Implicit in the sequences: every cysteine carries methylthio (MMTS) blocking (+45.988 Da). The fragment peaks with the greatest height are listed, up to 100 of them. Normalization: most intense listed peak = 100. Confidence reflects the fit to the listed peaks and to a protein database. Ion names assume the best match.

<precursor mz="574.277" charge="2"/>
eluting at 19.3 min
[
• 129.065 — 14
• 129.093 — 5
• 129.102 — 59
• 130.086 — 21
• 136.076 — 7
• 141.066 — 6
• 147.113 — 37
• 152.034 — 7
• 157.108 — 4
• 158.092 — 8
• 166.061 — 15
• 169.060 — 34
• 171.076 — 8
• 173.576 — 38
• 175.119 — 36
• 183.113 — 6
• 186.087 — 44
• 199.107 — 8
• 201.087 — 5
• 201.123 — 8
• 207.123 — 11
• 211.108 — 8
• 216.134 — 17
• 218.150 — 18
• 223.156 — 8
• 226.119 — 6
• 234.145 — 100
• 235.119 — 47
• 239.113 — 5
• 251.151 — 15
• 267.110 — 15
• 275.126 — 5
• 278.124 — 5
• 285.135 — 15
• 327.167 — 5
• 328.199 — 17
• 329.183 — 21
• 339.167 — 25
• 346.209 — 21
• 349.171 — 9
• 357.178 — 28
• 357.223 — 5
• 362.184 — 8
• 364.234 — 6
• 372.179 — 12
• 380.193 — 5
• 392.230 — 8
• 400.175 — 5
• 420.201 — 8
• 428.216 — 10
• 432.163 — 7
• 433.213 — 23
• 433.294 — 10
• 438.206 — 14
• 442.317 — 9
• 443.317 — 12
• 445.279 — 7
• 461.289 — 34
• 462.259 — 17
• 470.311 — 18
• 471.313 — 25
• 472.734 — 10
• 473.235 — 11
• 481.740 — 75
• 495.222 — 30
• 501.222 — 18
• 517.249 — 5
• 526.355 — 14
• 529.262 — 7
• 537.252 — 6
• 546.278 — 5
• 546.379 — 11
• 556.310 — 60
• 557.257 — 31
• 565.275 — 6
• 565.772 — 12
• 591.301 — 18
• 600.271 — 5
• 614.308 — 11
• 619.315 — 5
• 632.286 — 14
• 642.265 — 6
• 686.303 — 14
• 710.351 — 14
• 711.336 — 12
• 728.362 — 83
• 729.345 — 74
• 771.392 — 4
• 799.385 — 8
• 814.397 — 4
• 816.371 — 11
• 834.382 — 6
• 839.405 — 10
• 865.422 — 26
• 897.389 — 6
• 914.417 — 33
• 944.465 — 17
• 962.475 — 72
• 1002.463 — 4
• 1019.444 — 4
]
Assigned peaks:
mz,ion
129.102,y1-H2O
130.086,y1-NH3
147.113,y1
158.092,a2
169.060,b2-NH3
186.087,b2
207.123,int. PH-CO
216.134,y2-H2O
226.119,int. QP
234.145,y2
235.119,int. PH
239.113,int. HE-CO
267.110,int. HE
275.126,int. HH
349.171,y3
362.184,int. HEL-H2O
372.179,int. PHH
380.193,int. HEL
420.201,b4
433.213,y7 2+
462.259,y4
472.734,y8-H2O 2+
473.235,y8-H2O 2+ 13C
481.740,y8 2+
495.222,int. HELD
501.222,b9 2+
529.262,a5
537.252,y9-NH3 2+
557.257,b5
565.275,parent-H2O 2+
565.772,parent-NH3 2+
591.301,y5
614.308,int. PHHEL
686.303,b6
710.351,y6-H2O
711.336,y6-NH3
728.362,y6
771.392,a7
799.385,b7
865.422,y7
897.389,b8-NH3
914.417,b8
944.465,y8-H2O
962.475,y8
What it could be:
1. GQPHHELDSK, probability 99%
Modifications: none; Formula: C48H74N16O17; Monoisotopic mass: 1146.5418 Da; Explained intensity: 57%; Bonds covered: 8 of 9; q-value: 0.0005

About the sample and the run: Organism(s): Mus musculus. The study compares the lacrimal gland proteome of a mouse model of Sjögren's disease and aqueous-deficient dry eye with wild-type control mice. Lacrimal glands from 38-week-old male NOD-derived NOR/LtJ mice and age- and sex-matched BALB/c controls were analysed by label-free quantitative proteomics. Recorded for this sample: material: lacrimal gland; strain: BALB/c; health: healthy control; time: 38 weeks of age; extract: urea lysate, S-Trap tryptic digest. The proteins were cleaved with trypsin. MS/MS on Orbitrap Fusion ETD, fragmentation by HCD.